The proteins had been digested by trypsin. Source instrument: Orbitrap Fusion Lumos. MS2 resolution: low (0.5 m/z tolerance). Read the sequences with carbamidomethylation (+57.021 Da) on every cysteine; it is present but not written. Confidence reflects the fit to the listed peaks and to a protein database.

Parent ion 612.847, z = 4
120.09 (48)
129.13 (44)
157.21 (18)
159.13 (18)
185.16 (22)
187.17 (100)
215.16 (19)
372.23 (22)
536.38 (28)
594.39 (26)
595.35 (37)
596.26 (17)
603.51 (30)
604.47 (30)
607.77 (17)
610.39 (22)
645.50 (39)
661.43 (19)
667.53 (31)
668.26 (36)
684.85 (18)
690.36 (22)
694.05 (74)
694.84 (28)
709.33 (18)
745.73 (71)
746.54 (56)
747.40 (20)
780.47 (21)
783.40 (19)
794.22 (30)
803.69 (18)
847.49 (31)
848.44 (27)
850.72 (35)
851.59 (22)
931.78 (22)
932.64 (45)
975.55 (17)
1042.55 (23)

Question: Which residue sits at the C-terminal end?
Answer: R, that is, arginine.

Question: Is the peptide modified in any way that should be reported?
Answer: No, none to report.

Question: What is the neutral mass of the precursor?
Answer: The value is 2447.359 Da, the product of (m/z − 1.00728) and 4.

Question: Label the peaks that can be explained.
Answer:
536.38	y4
847.49	y7 +TPI
975.55	y8 +K
645.50	y11^2+ +SNL
694.05	y12^2+ +P
794.22	y14^2+ +SL
850.72	y15^2+ +L
667.53	y17^3+ +HY
745.73	y19^3+ +SF
783.40	y20^3+ +I
215.16	b2 +TI
157.21	y1-18
187.17	a2
120.09	immonium F

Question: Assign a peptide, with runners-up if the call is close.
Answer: TISFHYLSLPSNLKTPITLFR
Est. probability: 99%
Other contenders: -

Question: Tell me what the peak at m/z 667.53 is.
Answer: m/z 667.53 is labelled y17^3+, which refers to the last 17 residues (HYLSLPSNLKTPITLFR), charge 3+.

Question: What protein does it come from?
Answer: Fibulin-7 (FBLN7, Q53RD9), residues 336 to 356.

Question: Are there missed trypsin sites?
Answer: No cut occurred after K14, so the count is 1.

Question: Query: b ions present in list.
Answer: b2.